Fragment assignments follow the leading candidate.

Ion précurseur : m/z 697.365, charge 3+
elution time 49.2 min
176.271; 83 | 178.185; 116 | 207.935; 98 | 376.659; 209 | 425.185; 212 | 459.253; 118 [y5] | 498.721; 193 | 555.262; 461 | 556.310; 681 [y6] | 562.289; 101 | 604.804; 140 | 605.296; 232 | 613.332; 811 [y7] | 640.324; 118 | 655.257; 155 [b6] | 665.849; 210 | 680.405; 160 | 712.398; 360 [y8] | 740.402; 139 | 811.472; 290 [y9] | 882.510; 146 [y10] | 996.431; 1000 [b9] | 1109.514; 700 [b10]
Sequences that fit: {"TPEDDPPPFIVAVVGPPGTGK": "probable", "PTEDDPPPFIVAVVGPPGTGK": "outside chance"}
PTMs: none
Theoretical neutral mass: 2089.0732 Da
Intensity explained: 63%
Bond coverage: 9 of 20
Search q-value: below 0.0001
Protein match: Ribosome biogenesis protein BMS1 (BMS1, Q08965)
Taxon: Saccharomyces cerevisiae

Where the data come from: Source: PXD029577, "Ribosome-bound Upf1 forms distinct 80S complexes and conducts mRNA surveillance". Species of origin: Saccharomyces cerevisiae. Proteins were digested with trypsin.